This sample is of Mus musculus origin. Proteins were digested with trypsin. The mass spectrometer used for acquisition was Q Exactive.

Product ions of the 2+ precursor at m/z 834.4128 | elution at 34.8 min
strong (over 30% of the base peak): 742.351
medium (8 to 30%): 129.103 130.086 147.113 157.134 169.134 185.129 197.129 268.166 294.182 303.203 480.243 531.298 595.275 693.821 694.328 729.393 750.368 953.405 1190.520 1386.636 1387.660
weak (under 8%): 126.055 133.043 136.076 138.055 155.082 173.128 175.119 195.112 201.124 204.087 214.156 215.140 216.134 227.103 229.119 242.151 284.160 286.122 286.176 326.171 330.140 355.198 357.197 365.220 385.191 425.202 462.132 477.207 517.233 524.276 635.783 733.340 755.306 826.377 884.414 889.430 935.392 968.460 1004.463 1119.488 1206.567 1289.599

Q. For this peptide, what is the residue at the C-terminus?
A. Lysine (K)

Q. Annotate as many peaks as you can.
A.
147.113	y1 +K
303.203	y3 +GV
531.298	y5 +PM
729.393	y7 +PT
889.430	y8 +C(cam)
1004.463	y9 +D
1119.488	y10 +D
1190.520	y11 +A
1289.599	y12 +V
1386.636	y13 +P
693.821	y13(2+)
742.351	y14(2+) +P
185.129	b2 +AL
129.103	y1-H2O
130.086	y1-NH3
286.176	y3-NH3
733.340	y14-H2O(2+)
157.134	a2
169.134	internal PV-CO
195.112	internal PP
197.129	internal PV
268.166	internal PVA
286.122	internal PMG
294.182	internal PPV
365.220	internal PPVA
385.191	internal PMGV
462.132	internal ADDC(cam)
480.243	internal PPVAD
595.275	internal PPVADD
133.043	imm. C(cam)
694.328	y13(2+) iso1

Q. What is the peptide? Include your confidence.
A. ALPPVADDC(cam)PTPMGVK (confidence 99%)